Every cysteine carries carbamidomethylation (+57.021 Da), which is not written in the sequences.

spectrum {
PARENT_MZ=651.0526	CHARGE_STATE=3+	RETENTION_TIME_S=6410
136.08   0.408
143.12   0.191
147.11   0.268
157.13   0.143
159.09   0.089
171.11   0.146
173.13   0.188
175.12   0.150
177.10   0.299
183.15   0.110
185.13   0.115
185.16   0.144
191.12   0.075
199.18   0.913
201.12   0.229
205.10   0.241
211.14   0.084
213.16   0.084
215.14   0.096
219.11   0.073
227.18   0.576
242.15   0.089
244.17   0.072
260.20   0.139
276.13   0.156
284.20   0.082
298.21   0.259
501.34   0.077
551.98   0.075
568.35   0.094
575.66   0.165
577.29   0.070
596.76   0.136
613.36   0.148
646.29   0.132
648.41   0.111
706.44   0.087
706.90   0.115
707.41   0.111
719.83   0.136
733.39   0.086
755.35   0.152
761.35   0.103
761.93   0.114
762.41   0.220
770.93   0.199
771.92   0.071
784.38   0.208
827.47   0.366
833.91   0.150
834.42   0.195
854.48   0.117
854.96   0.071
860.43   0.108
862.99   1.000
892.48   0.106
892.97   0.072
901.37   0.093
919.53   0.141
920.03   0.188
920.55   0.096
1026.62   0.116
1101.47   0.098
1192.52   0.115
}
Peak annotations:
y1	147.11
y2	260.20
y4	501.34
y5	648.41
y11^2	706.90
y12^2	770.93
y13^2	827.47
y13^3	551.98
y14^2	862.99
y14^3	575.66
y15^2	919.53
y15^3	613.36
b2	227.18
b3	298.21
y12-18^2	761.93
y12-17^2	762.41
y14-17^2	854.48
a2	199.18
int. LA-28	157.13
int. LA	185.13
int. LQ	242.15
y15^2 isotope	920.03
Top candidate: LLALQEEKHQLFLQLK
Probability correct: 99%
Chemical formula: C91H151N23O24 | Calculated monoisotopic mass: 1950.1302 Da | Mass error: +2.9 ppm | Explained intensity: 50% | Backbone bonds with an ion: 9 of 15 | Source protein: G protein pathway suppressor 2 (GPS2, Q13227) | Organism: Homo sapiens | Residues the ladder does not order: E6-L11, L13-Q14

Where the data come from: Species: Homo sapiens. Conditions of this sample: material: glioblastoma cell line cells. The fragmentation method was HCD.